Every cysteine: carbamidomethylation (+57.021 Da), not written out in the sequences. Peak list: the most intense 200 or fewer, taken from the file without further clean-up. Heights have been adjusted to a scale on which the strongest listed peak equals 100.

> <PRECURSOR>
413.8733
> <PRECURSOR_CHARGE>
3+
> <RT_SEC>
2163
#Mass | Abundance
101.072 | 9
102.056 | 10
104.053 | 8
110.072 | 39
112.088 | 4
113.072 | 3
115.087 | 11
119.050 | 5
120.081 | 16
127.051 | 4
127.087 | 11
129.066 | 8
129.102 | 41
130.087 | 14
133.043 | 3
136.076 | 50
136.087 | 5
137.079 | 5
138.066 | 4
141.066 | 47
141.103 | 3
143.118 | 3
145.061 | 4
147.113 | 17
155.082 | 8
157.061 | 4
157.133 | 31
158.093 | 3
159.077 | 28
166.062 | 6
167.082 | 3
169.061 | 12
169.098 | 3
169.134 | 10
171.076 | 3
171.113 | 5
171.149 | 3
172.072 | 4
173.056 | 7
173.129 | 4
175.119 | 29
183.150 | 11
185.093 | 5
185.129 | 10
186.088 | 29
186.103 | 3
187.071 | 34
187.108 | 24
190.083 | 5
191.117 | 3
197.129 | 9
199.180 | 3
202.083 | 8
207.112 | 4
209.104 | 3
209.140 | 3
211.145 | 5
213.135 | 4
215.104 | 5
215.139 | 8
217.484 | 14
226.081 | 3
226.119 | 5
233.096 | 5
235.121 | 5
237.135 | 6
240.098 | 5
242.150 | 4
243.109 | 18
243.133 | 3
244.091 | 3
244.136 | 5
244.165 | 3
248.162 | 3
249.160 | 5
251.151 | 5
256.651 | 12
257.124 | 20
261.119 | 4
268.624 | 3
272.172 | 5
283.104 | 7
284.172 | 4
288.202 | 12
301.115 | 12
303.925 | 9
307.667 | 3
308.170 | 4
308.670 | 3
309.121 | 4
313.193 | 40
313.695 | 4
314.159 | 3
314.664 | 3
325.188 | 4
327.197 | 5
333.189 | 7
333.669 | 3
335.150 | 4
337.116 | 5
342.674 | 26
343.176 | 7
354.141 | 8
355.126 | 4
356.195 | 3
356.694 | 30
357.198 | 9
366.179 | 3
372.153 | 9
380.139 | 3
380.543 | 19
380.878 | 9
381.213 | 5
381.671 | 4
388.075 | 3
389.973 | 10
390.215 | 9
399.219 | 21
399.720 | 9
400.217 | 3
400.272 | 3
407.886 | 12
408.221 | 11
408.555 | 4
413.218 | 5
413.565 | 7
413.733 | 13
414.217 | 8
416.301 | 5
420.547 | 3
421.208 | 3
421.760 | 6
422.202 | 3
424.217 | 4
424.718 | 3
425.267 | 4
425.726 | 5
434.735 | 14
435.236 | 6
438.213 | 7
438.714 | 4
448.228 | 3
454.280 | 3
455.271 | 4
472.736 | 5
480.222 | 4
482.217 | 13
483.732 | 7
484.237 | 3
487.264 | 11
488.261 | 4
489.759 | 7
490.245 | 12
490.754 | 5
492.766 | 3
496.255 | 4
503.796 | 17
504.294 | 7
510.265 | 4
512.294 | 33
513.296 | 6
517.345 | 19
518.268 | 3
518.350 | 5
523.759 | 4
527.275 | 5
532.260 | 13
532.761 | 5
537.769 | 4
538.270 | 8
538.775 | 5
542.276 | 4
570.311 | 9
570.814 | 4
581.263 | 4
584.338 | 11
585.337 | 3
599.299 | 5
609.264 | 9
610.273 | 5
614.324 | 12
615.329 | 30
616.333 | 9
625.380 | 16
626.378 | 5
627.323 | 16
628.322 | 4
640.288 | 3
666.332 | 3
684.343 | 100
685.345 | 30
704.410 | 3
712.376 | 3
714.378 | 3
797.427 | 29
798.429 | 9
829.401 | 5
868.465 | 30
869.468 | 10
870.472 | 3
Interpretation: ADGQALGDSHLR
Conf.: very high
Lower-ranked matches: nothing close
PTMs: none
Chemical formula: C50H82N18O19
Precursor mass error: -1.8 ppm
Intensity explained: 34%
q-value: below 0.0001
Residues whose order the peaks leave open: A1-D2
Assigned peaks:
101.072: immonium Q
110.072: immonium H
112.088: immonium R-17
158.093: y1-17
159.077: a2
169.061: b2-18
175.119: y1
187.071: b2
213.135: y3^2+
226.081: b3-18
242.150: ALG internal
244.091: b3
256.651: y4^2+
257.124: GQA internal
288.202: y2
301.115: DGQ internal
333.669: y6-18^2+
342.674: y6^2+
343.176: y6^2+ 13C
354.141: b4-18
355.126: b4-17
372.153: b4
390.215: y7-18^2+
399.219: y7^2+
399.720: y7^2+ 13C
425.267: y3
425.726: y8-18^2+
434.735: y8^2+
435.236: y8^2+ 13C
489.759: y9-18^2+
512.294: y4
513.296: y4 13C
518.268: y10-18^2+
527.275: y10^2+
627.323: y5
628.322: y5 13C
666.332: y6-18
684.343: y6
685.345: y6 13C
797.427: y7
798.429: y7 13C
868.465: y8
869.468: y8 13C
870.472: y8 13C2

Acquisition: Species of origin: Mus musculus. Digestion was done with trypsin. Mass spectrometer: Q Exactive HF-X. Fragmentation method: HCD.